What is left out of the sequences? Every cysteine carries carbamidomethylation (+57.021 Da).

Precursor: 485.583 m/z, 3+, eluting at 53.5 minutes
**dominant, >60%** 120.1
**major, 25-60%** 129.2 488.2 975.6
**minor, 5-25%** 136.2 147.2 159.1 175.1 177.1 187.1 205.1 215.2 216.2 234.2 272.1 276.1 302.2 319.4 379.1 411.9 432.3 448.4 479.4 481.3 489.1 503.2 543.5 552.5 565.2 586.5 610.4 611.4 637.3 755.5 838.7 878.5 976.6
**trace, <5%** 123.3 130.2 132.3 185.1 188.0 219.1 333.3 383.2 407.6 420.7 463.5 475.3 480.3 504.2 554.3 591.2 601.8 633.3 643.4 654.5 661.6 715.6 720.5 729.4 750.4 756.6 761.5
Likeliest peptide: FGFKPPSDMTISK - 99%
Mods: none
Formula: C67H103N15O19S
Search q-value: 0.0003
Precursor neutral mass: 1453.727 Da
Interpreted peaks: y1 at 147.2 | y2 at 234.2 | y4 at 448.4 | y8 at 878.5 | y9 at 975.6 | y9++ at 488.2 | y10++ at 552.5 | y12++ at 654.5 | b2 at 205.1 | b7 at 761.5 | y1-H2O at 129.2 | y9-H2O++ at 479.4 | b2-H2O at 187.1 | a2 at 177.1 | y11-H2O+++ or y11-NH3+++ at 411.9 | imm F at 120.1 | y9 M+1 at 976.6

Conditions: Source species: Methylorubrum extorquens PA1. Conditions of this sample: strain: PA1; material: bacterial cells. For digestion, trypsin was used. Fragmentation: HCD; instrument: Orbitrap Fusion. Low-resolution MS/MS; allow 0.5 m/z on fragment masses.